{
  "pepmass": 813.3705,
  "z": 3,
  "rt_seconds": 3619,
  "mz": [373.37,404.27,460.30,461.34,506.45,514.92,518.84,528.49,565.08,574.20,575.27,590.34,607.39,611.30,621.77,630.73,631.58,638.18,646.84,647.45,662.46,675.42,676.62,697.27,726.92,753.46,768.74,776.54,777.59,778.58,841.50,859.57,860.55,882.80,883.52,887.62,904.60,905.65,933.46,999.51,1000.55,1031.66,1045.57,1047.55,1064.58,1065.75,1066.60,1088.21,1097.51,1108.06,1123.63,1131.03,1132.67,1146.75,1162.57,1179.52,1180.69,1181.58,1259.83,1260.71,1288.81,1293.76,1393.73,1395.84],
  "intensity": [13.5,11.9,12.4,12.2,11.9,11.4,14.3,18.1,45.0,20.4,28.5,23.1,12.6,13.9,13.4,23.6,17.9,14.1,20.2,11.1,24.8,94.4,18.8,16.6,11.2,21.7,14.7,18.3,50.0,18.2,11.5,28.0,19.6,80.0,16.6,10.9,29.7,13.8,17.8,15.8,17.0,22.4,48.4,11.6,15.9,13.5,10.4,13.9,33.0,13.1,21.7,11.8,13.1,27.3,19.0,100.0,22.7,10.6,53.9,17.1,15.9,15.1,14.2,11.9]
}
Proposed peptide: RGM[Oxidation]GAWPSWTLNC[Carbamidomethyl]QN[Deamidated]SDTLAR
ID confidence: toss-up
Next best: RGM[Oxidation]GAWPSWTLN[Deamidated]C[Carbamidomethyl]QNSDTLAR, long shot; RGM[Oxidation]GAWPSWTLNC[Carbamidomethyl]Q[Deamidated]NSDTLAR, long shot; RGMGAW[Oxidation]PSWTLN[Deamidated]C[Carbamidomethyl]QNSDTLAR, long shot
Localization is not certain.
Species: Sus scrofa; Neutral mass: 2437.090 Da
Peaks accounted for (first sequence):
- 460.30: y(4)
- 575.27: y(5)
- 662.46: y(6)
- 777.59: y(7)
- 1179.52: y(10)
- 590.34: y(10)(2+)
- 646.84: y(11)(2+)
- 1393.73: y(12)
- 882.80: y(15)(2+)
- 675.42: b(6)
- 859.57: b(8)
- 1045.57: b(9)
- 1146.75: b(10)
- 574.20: b(10)(2+)
- 1259.83: b(11)
- 630.73: b(11)(2+)
- 887.62: y(8)-H2O
- 1047.55: y(9)-H2O
- 841.50: b(8)-H2O
- 565.08: b(10)-H2O(2+)
- 1088.21: b(19)-H2O(2+)
- 1123.63: b(20)-H2O(2+)
- 1132.67: b(20)(2+) or y(20)-H2O(2+)
- 778.58: y(7) isotope
- 860.55: b(8) isotope
- 1180.69: y(10) isotope
- 1260.71: b(11) isotope

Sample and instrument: The biological material was derived from Sus scrofa domesticus. Conditions of this sample: strain: Pietrain; material: epididymal spermatozoa; health: mature fertile; fraction: gel band 18; extract: SDS extraction, SDS-PAGE in-gel tryptic digest. The proteins were cleaved with trypsin. Fragmentation by CID; spectra measured on LTQ Orbitrap Velos. Fragment masses are of low resolution, good to about 0.5 m/z.